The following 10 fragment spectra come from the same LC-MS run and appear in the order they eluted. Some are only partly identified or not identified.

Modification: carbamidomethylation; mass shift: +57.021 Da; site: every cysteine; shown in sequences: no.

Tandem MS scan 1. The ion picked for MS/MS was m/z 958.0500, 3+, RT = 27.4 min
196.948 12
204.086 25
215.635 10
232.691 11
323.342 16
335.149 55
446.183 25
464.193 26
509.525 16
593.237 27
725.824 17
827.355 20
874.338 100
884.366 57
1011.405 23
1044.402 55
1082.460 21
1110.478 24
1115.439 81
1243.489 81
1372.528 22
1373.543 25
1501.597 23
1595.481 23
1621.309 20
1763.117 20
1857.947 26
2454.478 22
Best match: RCECGPGGHVTCQEGAACGPHEECR with an M+1 precursor
P(correct): 90%
Organism: Homo sapiens; Residues whose order the peaks leave open: R1-E3, C4-G8, T11-Q13, G15-A16, P20-H21, C24-R25
Fragment ions: 335.149 = y2; 446.183 = b3; 464.193 = y3; 593.237 = y4; 827.355 = y6; 874.338 = b8; 884.366 = y7; 1011.405 = b9; 1044.402 = y8; 1082.460 = a10; 1110.478 = b10; 1115.439 = y9; 1243.489 = y11; 1372.528 = y12

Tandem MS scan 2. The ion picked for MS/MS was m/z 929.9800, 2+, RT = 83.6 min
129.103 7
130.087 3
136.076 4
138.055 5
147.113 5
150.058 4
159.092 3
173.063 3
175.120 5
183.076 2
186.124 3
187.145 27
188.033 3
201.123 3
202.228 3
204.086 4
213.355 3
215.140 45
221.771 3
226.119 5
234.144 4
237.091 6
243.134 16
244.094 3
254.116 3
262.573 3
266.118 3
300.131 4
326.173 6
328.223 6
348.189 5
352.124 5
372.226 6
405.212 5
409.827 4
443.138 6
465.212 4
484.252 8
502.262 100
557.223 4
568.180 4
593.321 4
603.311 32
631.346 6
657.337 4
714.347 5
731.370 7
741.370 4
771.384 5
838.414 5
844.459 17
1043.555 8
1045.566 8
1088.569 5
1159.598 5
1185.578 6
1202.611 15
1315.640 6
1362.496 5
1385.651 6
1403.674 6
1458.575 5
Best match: TLLEAENSR(cit)LQTPGGGSK
P(correct): 98%
Organism: Homo sapiens; Residues whose order the peaks leave open: T1-L2, E4-E6, S8-R9
Fragment ions: 129.103 = y1-H2O; 130.087 = y1-NH3; 147.113 = y1; 187.145 = a2; 215.140 = b2; 234.144 = y2; 243.134 = int. LE; 244.094 = int. EN; 328.223 = b3; 348.189 = y4; 405.212 = y5; 484.252 = y6-H2O; 502.262 = y6; 603.311 = y7; 657.337 = b6; 714.347 = y8-NH3; 731.370 = y8; 771.384 = b7; 844.459 = y9; 1088.569 = y11; 1185.578 = y12-NH3; 1202.611 = y12; 1385.651 = y14-NH3

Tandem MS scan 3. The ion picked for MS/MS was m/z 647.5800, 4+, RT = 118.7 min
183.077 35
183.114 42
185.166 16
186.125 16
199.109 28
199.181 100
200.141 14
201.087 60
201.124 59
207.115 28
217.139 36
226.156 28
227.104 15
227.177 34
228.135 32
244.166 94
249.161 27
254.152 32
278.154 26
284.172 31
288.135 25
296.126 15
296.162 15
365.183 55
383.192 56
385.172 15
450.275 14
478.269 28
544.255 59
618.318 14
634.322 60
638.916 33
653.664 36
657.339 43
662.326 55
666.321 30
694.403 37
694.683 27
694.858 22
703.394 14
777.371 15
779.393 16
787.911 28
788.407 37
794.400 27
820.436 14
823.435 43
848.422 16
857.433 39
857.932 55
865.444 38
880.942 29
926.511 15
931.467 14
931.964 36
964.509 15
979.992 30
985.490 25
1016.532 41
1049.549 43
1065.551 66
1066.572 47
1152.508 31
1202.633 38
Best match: EALSINPTDAWSVHTVAHIHEMK with an M+1 precursor
P(correct): 90%
Organism: Homo sapiens; Residues whose order the peaks leave open: E1-A2, L3-N6, S12-V13, H20-E21, M22-K23
Fragment ions: 183.077 = b2-H2O; 201.087 = b2; 278.154 = y2; 296.162 = b3-H2O; 383.192 = b4-H2O; 385.172 = int. PTDA; 544.255 = y4; 653.664 = y17^3; 657.339 = y5; 694.858 = y12^2; 777.371 = y6-NH3; 779.393 = y13-NH3^2; 787.911 = y13^2; 788.407 = y13^2 iso1; 794.400 = y6; 823.435 = y14^2; 848.422 = y7-NH3; 865.444 = y7; 880.942 = y15^2; 931.467 = y16^2; 931.964 = y16^2 iso1; 964.509 = y8; 979.992 = y17^2; 1065.551 = y9; 1202.633 = y10

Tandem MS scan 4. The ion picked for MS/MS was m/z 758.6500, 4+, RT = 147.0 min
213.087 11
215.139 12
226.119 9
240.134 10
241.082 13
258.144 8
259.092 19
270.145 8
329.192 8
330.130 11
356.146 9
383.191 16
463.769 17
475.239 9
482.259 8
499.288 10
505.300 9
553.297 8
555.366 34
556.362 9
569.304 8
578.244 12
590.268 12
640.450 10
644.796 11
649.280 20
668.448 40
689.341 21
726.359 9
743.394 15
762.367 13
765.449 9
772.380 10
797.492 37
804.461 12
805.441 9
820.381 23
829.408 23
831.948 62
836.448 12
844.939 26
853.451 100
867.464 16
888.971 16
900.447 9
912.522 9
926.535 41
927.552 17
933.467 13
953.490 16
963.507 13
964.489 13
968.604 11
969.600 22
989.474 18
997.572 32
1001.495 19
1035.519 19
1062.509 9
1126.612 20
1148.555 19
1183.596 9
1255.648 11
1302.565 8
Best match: RLTAIIEEAEEAPGARPQLQ(deam)DAWRGPR
P(correct): 45%
Alternative assignments: RLTAIIEEAEEAPGARPQ(deam)LQDAWRGPR - 45%
Organism: Homo sapiens
Fragment ions (best match): 226.119 = int. APG; 329.192 = y3; 330.130 = int. EEA; 463.769 = b8^2; 499.288 = b9^2; 555.366 = b5; 569.304 = y15^3; 640.450 = a6; 668.448 = b6; 797.492 = b7; 844.939 = y15-NH3^2; 853.451 = y15^2; 888.971 = y16^2; 926.535 = b8; 953.490 = y17^2; 997.572 = b9; 1126.612 = b10; 1255.648 = b11

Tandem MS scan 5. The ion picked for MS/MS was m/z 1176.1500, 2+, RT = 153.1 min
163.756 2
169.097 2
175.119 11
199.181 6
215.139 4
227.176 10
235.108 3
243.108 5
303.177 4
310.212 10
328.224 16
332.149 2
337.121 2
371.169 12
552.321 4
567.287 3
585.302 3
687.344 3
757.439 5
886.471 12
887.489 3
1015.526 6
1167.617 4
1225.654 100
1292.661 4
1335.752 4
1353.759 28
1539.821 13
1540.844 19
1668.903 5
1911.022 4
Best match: LITINQQWKPIEELQNVQR with an M+1 precursor
P(correct): 85%
Alternative assignments: anything else - 15%
Organism: Homo sapiens; Residues whose order the peaks leave open: I4-Q7, P10-I11, L14-V17
Fragment ions: 175.119 = y1; 199.181 = a2; 215.139 = int. IT; 227.176 = b2; 243.108 = int. NQ; 303.177 = y2; 310.212 = b3-H2O; 328.224 = b3; 371.169 = int. NQQ; 757.439 = y6; 886.471 = y7; 1015.526 = y8; 1225.654 = y10; 1335.752 = b11; 1353.759 = y11; 1539.821 = y12

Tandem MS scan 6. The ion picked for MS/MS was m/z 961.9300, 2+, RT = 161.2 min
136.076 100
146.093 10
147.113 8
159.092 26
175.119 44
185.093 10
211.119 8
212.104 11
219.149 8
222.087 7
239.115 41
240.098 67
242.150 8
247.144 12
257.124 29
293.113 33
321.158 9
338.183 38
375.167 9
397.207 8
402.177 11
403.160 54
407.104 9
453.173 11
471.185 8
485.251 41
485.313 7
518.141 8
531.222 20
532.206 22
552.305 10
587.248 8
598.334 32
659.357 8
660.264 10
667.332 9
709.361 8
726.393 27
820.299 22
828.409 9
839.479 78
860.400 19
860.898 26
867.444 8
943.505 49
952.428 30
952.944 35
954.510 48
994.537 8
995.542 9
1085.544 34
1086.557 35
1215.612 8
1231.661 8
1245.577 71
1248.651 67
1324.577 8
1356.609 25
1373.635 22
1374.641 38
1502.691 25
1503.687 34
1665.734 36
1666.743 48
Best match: QQYEQCMDLQLFYR with an M+1 precursor
P(correct): 90%
Organism: Homo sapiens; Residues whose order the peaks leave open: none
Fragment ions: 136.076 = imm. Y; 175.119 = y1; 239.115 = b2-H2O; 240.098 = b2-NH3; 242.150 = int. LQ; 257.124 = b2; 293.113 = int. YE; 321.158 = y2-NH3; 338.183 = y2; 402.177 = b3-H2O; 403.160 = b3-NH3; 407.104 = int. CMD; 485.251 = y3; 531.222 = b4-H2O; 532.206 = b4-NH3; 598.334 = y4; 660.264 = b5-NH3; 709.361 = y5-NH3; 726.393 = y5; 820.299 = b6-NH3; 839.479 = y6; 952.428 = precursor-H2O^2; 954.510 = y7; 1085.544 = y8; 1245.577 = y9; 1356.609 = y10-NH3; 1373.635 = y10; 1374.641 = y10 iso1; 1502.691 = y11; 1503.687 = y11 iso1; 1665.734 = y12; 1666.743 = y12 iso1

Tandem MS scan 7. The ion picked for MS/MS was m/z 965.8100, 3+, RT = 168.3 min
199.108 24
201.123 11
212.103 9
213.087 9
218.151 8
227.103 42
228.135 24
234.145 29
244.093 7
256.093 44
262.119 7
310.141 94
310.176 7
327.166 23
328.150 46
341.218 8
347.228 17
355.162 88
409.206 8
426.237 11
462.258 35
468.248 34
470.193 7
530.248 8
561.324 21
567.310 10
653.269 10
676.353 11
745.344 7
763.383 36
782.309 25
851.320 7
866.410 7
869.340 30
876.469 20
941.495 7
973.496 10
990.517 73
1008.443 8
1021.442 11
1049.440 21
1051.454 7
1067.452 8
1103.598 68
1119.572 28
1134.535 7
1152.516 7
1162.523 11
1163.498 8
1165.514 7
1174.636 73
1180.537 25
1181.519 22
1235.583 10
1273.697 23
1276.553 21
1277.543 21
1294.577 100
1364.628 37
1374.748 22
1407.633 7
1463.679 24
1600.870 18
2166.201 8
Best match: ENQGSHESPTLNPETVAINLSDVDLSK with an M+1 precursor
P(correct): 90%
Organism: Homo sapiens; Residues whose order the peaks leave open: E1-N2, Q3-H6, P9-T10, P13-E14, S26-K27
Fragment ions: 199.108 = int. PT; 201.123 = int. TV; 212.103 = int. NP; 227.103 = int. PE; 228.135 = int. LN; 234.145 = y2; 244.093 = b2; 310.141 = int. PET-H2O; 328.150 = int. PET; 341.218 = int. INL; 347.228 = y3; 426.237 = int. PTLN; 462.258 = y4; 561.324 = y5; 653.269 = b6; 676.353 = y6; 763.383 = y7; 782.309 = b7; 851.320 = b8-H2O; 869.340 = b8; 876.469 = y8; 973.496 = y9-NH3; 990.517 = y9; 1049.440 = b10-H2O; 1067.452 = b10; 1103.598 = y10; 1162.523 = b11-H2O; 1163.498 = b11-NH3; 1174.636 = y11; 1180.537 = b11; 1273.697 = y12; 1276.553 = b12-H2O; 1277.543 = b12-NH3; 1294.577 = b12; 1374.748 = y13; 1600.870 = y15

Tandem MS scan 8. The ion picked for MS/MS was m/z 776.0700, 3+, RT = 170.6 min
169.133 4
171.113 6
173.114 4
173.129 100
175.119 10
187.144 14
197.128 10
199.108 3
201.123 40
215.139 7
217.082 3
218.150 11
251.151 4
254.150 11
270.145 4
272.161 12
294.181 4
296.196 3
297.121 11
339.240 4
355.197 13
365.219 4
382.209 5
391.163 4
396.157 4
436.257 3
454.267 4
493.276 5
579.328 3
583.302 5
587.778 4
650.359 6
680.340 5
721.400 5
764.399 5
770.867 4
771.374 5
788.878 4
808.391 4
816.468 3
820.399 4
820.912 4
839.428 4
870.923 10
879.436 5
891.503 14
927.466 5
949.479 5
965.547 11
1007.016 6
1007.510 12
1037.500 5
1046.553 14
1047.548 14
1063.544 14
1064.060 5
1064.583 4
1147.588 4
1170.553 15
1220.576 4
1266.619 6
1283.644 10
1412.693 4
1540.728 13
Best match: SILGTLTVEQ(deam)IYQDRDQFAK
P(correct): 98%
Organism: Homo sapiens; Residues whose order the peaks leave open: S1-I2, G4-T7, R15-D16, A19-K20
Fragment ions: 171.113 = int. LG; 173.129 = a2; 187.144 = int. TL-CO; 197.128 = int. TL-H2O; 201.123 = b2; 215.139 = int. TL; 218.150 = y2; 254.150 = int. LGT-H2O; 272.161 = int. LGT; 296.196 = b3-H2O; 365.219 = y3; 391.163 = int. DQF; 454.267 = b5-H2O; 493.276 = y4; 764.399 = y6; 771.374 = y12^2; 820.912 = y13^2; 879.436 = y7; 1007.016 = y17^2; 1007.510 = y8; 1063.544 = y18^2; 1170.553 = y9; 1266.619 = y10-NH3; 1283.644 = y10; 1412.693 = y11

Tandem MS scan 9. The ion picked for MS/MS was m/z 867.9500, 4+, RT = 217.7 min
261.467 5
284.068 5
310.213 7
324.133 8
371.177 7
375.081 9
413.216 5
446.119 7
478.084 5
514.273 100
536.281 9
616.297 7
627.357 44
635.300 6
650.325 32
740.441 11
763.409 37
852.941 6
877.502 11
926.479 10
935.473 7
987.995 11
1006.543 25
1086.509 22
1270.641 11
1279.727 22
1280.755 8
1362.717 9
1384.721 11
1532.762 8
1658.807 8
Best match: GHELVNIYCPIVVSNAGLFNTYEHLLPGNAR with an M+1 precursor
P(correct): 75%
Alternative assignments: GHELVNIYCPIVVSNAGLFN(deam)TYEHLLPGNAR - 10%; GHELVNIYCPIVVSN(deam)AGLFNTYEHLLPGNAR - 5%
Organism: Homo sapiens
Fragment ions (best match): 310.213 = int. PIV; 324.133 = b3; 371.177 = int. CPI; 514.273 = y5; 536.281 = b5; 627.357 = y6; 650.325 = b6; 740.441 = y7; 763.409 = b7; 877.502 = y8; 926.479 = b8; 935.473 = y17-NH3^2; 1006.543 = y9; 1086.509 = b9; 1270.641 = y11

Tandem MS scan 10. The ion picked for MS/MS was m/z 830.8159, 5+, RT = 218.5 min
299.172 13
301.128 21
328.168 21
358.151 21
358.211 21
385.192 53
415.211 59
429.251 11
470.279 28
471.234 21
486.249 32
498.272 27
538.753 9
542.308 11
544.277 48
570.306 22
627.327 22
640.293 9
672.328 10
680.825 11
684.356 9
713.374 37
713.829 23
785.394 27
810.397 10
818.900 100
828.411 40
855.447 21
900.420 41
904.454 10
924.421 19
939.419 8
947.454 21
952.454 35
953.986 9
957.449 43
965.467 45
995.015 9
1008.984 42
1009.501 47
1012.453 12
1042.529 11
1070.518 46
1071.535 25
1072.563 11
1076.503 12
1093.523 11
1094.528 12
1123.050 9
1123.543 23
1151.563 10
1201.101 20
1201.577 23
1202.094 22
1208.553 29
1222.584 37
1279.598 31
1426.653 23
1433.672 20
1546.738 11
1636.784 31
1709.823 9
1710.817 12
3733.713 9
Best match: AFITHGGTN(deam)GIYEAIYHGIPMVGIPLFADQHDNIAHMK
P(correct): 99%
Residues whose order the peaks leave open: A1-H5, Y12-A14, H17-G18, P20-M21, V22-G23, P25-L26, N33-I34, H36-K38
Fragment ions: 299.172 = int. NIA; 301.128 = int. YH; 328.168 = int. PMV; 358.151 = int. YHG; 358.211 = int. PLF; 385.192 = int. PMVG; 415.211 = y3; 429.251 = int. PLFA; 471.234 = int. IYHG; 486.249 = y4; 498.272 = int. PMVGI; 538.753 = y9-NH3^2; 542.308 = a5; 544.277 = int. PLFAD; 570.306 = b5; 627.327 = b6; 640.293 = y11^2; 684.356 = b7; 713.374 = y6; 713.829 = y12^2; 785.394 = b8; 810.397 = y7-H2O; 818.900 = y14^2; 828.411 = y7; 900.420 = b9; 939.419 = b10-H2O; 947.454 = y8-H2O; 952.454 = b18^2; 957.449 = b10; 965.467 = y8; 1008.984 = b19^2; 1042.529 = a11; 1070.518 = b11; 1076.503 = y9-NH3; 1093.523 = y9; 1094.528 = y9 iso1; 1123.050 = b21^2; 1123.543 = b21^2 iso1; 1201.101 = b23^2; 1208.553 = y10; 1279.598 = y11; 1426.653 = y12; 1433.672 = b14; 1546.738 = b15; 1636.784 = y14; 1709.823 = b16; 1710.817 = b32-NH3^2

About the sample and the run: Organism: Homo sapiens. Enzymatic digestion was performed using trypsin. Which fragmentation method? HCD.